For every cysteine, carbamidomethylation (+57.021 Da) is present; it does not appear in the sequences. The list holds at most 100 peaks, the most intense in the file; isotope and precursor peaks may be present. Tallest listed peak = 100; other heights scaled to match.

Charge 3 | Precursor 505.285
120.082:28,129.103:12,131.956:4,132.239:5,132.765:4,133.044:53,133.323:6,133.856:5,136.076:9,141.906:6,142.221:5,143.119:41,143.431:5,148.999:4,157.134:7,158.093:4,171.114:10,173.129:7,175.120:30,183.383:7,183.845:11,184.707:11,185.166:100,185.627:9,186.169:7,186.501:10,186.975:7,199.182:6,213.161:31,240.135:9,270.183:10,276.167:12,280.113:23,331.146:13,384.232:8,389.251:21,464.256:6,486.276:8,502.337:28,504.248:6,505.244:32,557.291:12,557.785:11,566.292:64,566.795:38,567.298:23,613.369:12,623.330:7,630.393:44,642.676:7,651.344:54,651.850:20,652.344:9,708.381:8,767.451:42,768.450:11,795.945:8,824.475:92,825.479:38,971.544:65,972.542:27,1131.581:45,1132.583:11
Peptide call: VLGICFGHQIITR
Probability: 0.99
Formula: C68H112N20O17S
Intensity explained: 80%
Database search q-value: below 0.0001
Neutral mass: 1512.833 Da
Order not shown by the fragments: V1-L2
Labelled peaks: imm F (120.08) | imm C(cam) (133.04) | int LG-CO (143.12) | y(1)-NH3 (158.09) | int LG (171.11) | y(1) (175.12) | a(2) (185.17) | a(2) isotope (186.17) | b(2) (213.16) | b(3) (270.18) | y(2) (276.17) | int GIC (331.15) | y(6)²⁺ (384.23) | y(3) (389.25) | y(8)²⁺ (486.28) | y(4) (502.34) | y(9)-H2O²⁺ (557.29) | y(9)-NH3²⁺ (557.79) | y(9)²⁺ (566.29) | y(9)²⁺ isotope (566.80) | y(9)²⁺ 2nd isotope (567.30) | y(5)-NH3 (613.37) | y(5) (630.39) | y(11)²⁺ (651.34) | y(11)²⁺ isotope (651.85) | y(6) (767.45) | y(6) isotope (768.45) | y(7) (824.48) | y(7) isotope (825.48) | y(8) (971.54) | y(8) isotope (972.54) | y(9) (1131.58) | y(9) isotope (1132.58)

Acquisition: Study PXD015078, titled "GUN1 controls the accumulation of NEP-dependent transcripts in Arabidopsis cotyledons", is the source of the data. The sample originates from Arabidopsis thaliana. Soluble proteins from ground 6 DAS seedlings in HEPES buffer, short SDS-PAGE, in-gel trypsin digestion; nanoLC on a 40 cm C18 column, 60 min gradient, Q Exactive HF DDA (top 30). Proteins were cut into peptides with trypsin.